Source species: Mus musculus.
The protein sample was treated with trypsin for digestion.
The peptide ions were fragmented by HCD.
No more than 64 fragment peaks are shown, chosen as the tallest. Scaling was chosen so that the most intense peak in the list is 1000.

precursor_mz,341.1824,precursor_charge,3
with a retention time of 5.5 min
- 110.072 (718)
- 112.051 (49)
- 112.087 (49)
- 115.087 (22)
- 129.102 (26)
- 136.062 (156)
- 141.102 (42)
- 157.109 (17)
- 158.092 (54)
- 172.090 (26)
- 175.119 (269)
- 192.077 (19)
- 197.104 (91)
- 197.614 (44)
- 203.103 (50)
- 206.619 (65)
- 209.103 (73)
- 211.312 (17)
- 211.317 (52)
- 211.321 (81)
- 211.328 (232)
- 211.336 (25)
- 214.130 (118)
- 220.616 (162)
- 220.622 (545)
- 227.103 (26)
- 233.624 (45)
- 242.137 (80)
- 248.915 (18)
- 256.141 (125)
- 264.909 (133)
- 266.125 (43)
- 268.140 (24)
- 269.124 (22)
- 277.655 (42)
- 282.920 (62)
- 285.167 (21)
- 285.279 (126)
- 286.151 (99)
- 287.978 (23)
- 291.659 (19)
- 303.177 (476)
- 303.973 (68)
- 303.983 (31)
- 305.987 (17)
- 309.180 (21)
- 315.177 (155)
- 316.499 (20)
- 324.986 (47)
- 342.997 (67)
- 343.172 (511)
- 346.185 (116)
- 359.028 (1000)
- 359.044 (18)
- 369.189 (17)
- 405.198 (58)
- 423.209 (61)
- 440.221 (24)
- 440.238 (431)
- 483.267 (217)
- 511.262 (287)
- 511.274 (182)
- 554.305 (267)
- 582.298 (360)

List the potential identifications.
GREPAAHQR (confident, 99%)

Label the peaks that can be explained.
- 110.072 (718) immonium H
- 112.051 (49) ?
- 112.087 (49) immonium R-NH3
- 115.087 (22) ?
- 129.102 (26) ?
- 136.062 (156) ?
- 141.102 (42) ?
- 157.109 (17) y1-H2O
- 158.092 (54) y1-NH3
- 172.090 (26) b3(2+)
- 175.119 (269) y1
- 192.077 (19) ?
- 197.104 (91) b2-NH3
- 197.614 (44) ?
- 203.103 (50) ?
- 206.619 (65) ?
- 209.103 (73) int(AH)
- 211.312 (17) ?
- 211.317 (52) ?
- 211.321 (81) ?
- 211.328 (232) ?
- 211.336 (25) ?
- 214.130 (118) b2
- 220.616 (162) b4(2+)
- 220.622 (545) y3(2+)
- 227.103 (26) int(EP)
- 233.624 (45) ?
- 242.137 (80) ?
- 248.915 (18) ?
- 256.141 (125) y4(2+)
- 264.909 (133) ?
- 266.125 (43) int(HQ)
- 268.140 (24) ?
- 269.124 (22) ?
- 277.655 (42) ?
- 282.920 (62) ?
- 285.167 (21) y2-H2O
- 285.279 (126) ?
- 286.151 (99) y2-NH3
- 287.978 (23) ?
- 291.659 (19) ?
- 303.177 (476) y2
- 303.973 (68) ?
- 303.983 (31) ?
- 305.987 (17) ?
- 309.180 (21) ?
- 315.177 (155) a3
- 316.499 (20) ?
- 324.986 (47) ?
- 342.997 (67) ?
- 343.172 (511) b3
- 346.185 (116) ?
- 359.028 (1000) ?
- 359.044 (18) ?
- 369.189 (17) ?
- 405.198 (58) ?
- 423.209 (61) y3-NH3
- 440.221 (24) b4
- 440.238 (431) y3
- 483.267 (217) a5
- 511.262 (287) b5
- 511.274 (182) y4
- 554.305 (267) a6
- 582.298 (360) b6

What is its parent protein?
Leucine-rich repeat-containing protein 73 (Lrrc73, B2RWC4), residues 276 to 284.

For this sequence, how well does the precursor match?
Calc. m/z 341.1811, error +4.0 ppm.